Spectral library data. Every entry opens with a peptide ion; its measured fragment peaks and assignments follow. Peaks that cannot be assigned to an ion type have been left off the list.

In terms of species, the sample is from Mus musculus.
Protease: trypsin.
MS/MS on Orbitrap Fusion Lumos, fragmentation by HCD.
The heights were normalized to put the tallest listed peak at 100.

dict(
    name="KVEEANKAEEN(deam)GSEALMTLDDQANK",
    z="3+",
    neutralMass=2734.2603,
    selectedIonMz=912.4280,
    peak_mz=np.array([129.101,228.170,261.155,332.193,443.220,460.248,486.256,575.278,622.292,654.312,671.335,690.305,749.842,758.842,759.343,785.359,785.854,794.363,799.435,803.388,842.393,850.901,851.402,904.437,916.417,916.927,999.518,1035.478,1148.562,1149.556,1219.588,1220.592,1492.690]),
    height=np.array([75,10,20,17,9,19,12,30,36,12,11,39,13,18,25,15,16,51,9,42,10,27,46,100,9,16,9,77,25,25,14,18,17]),
    label=["y1-H2O","b2","y2","y3","y4-NH3","y4","b4","y5","b11(2+)","b6-NH3","b6","y6","b14-H2O(2+)","b14(2+)","b14(2+)+i","b15-H2O(2+)","b15-NH3(2+)","b15(2+)","b7","y7","b16-NH3(2+)","b16(2+)","b16(2+)+i","y8","b17(2+)","b17(2+)+i","b9","y9","y10","y10+i","y11","y11+i","y14"]
)
Posterior probability: 0.95

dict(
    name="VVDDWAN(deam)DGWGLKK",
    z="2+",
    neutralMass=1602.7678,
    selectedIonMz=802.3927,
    peak_mz=np.array([129.101,147.112,159.090,171.148,199.143,314.170,330.130,417.140,429.198,488.179,516.208,588.295,615.273,688.415,703.322,752.863,918.472,989.508,1175.596,1290.605,1405.640]),
    height=np.array([37,22,41,99,54,20,19,20,26,24,18,20,17,54,29,16,100,99,23,17,29]),
    label=["y1-H2O","y1","imm W","a2","b2","b3","internal VDD","internal DDW","b4","internal DDWA","internal VDDW","y10(2+)","b5","y6","y12(2+)","y13(2+)","y8","y9","y10","y11","y12"]
)
Posterior probability: 0.95